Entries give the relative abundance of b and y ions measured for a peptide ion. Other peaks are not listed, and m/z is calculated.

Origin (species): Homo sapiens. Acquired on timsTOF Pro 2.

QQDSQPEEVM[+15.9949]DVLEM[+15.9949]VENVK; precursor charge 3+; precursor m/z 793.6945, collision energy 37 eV
459.183 57 b4
489.252 69 y8^2
489.267 33 y4
587.242 100 b5
735.371 68 y6
813.337 75 b7
864.413 25 y7
942.380 40 b8
977.497 35 y8
1041.448 47 b9
1076.566 35 y9

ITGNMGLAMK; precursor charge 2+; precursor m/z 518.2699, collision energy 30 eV
349.190 51 y3
519.296 46 y5
574.265 37 b6
650.336 41 y6
764.379 12 y7
821.401 100 y8
922.448 59 y9

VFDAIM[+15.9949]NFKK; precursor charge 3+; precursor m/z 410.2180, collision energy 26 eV
275.208 100 y2
362.171 81 b3
491.755 79 y8^2
536.319 53 y4
683.354 69 y5
796.439 93 y6
867.476 54 y7
982.503 24 y8

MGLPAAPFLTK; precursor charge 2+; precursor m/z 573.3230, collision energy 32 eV
302.153 53 b3
605.366 100 y5
676.403 27 y6
747.440 61 y7
844.493 73 y8
1014.598 44 y10

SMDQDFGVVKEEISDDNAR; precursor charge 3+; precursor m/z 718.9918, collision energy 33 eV
334.107 32 b3
395.688 64 y7^2
462.165 26 b4
475.226 48 y4
577.192 44 b5
588.778 62 y10^2
590.253 36 y5
638.312 100 y11^2
677.285 96 y6
683.303 50 b12^2
716.357 68 y13^2
724.261 44 b6
739.845 86 b13^2
781.282 62 b7
783.361 46 b14^2
789.892 54 y14^2
790.369 67 y7
847.405 40 y15^2
880.351 37 b8
919.412 27 y8
968.948 68 y17^2
1048.454 42 y9